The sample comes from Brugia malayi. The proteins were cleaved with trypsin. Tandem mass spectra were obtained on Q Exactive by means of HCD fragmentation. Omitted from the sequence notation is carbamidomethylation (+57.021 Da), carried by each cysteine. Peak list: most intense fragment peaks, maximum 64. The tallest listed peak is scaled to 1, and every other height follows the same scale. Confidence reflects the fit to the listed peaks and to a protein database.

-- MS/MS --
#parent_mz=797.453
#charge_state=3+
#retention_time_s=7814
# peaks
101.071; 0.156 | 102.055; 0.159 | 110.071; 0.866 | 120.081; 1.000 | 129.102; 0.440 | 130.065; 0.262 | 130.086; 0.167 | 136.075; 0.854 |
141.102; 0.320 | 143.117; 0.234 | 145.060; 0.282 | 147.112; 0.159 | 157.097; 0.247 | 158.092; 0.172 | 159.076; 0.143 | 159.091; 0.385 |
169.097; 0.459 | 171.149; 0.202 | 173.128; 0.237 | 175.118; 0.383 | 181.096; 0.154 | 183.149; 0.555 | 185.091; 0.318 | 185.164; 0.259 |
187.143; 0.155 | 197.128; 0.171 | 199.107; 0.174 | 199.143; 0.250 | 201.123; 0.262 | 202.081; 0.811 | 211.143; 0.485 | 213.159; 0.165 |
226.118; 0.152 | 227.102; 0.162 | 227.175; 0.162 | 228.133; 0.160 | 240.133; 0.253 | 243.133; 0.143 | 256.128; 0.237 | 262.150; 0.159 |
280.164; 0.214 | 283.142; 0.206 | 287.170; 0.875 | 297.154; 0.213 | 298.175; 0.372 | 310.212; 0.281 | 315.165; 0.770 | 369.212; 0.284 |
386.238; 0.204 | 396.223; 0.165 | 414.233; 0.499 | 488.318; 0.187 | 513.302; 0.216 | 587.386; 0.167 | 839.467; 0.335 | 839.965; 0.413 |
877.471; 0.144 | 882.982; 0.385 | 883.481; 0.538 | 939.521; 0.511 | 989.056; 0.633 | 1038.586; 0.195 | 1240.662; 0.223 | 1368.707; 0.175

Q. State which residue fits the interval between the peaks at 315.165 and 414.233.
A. gap=99.068; residue=valine (V); residue mass=99.068

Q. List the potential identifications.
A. SGGLVVLSPLVQSSEHNVVLISR 0.99

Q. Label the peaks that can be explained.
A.
101.07 → imm(Q)
102.06 → imm(E)
110.07 → imm(H)
145.06 → b(2)
158.09 → y(1)-NH3
175.12 → y(1)
202.08 → b(3)
228.13 → internal GGL
262.15 → y(2)
280.16 → internal LSP-H2O
287.17 → a(4)
297.15 → b(4)-H2O
298.18 → internal LSP
310.21 → internal PLV
315.17 → b(4)
386.24 → a(5)
396.22 → b(5)-H2O
414.23 → b(5)
488.32 → y(4)
513.30 → b(6)
587.39 → y(5)
839.47 → y(15)(2+)
839.97 → y(15)(2+) isotope
882.98 → y(16)(2+)
883.48 → y(16)(2+) isotope
939.52 → y(17)(2+)
989.06 → y(18)(2+)
1038.59 → y(19)(2+)
1240.66 → y(11)
1368.71 → y(12)